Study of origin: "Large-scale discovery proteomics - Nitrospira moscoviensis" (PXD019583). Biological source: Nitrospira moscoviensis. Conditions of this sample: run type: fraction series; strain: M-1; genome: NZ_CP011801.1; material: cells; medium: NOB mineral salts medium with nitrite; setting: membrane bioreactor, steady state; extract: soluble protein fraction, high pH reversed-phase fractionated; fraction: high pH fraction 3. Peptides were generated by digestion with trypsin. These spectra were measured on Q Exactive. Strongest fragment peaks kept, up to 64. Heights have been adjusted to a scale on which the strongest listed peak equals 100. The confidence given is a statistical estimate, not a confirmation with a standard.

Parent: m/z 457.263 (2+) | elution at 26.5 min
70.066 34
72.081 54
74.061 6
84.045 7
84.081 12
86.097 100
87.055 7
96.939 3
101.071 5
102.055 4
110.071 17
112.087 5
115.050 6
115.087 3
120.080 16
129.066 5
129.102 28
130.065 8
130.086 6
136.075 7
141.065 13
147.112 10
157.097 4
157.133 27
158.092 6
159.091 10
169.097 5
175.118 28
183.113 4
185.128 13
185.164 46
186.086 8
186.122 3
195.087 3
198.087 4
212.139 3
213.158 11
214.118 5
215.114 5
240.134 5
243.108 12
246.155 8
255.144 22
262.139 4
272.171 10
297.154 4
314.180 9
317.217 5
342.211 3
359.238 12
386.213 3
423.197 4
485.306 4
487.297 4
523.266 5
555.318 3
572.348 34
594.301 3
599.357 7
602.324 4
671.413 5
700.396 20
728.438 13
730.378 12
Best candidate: GGAGVNVLAR [99%]
Modified residues: none; Calculated monoisotopic mass: 912.5141 Da; Backbone bonds with an ion: 7 of 9; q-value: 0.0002; Organism: Nitrospira moscoviensis; Measured neutral mass: 912.511 Da; Stretches of unproven order: N6-V7
Explained peaks: 175.118 (y1); 246.155 (y2); 359.238 (y3); 572.348 (y5); 671.413 (y6); 728.438 (y7); 115.050 (b2); 186.086 (b3); 243.108 (b4); 342.211 (y3-NH3); 555.318 (y5-NH3); 87.055 (a2); 158.092 (a3); 215.114 (a4); 72.081 (immonium V); 86.097 (immonium L/I); 112.087 (immonium R-NH3)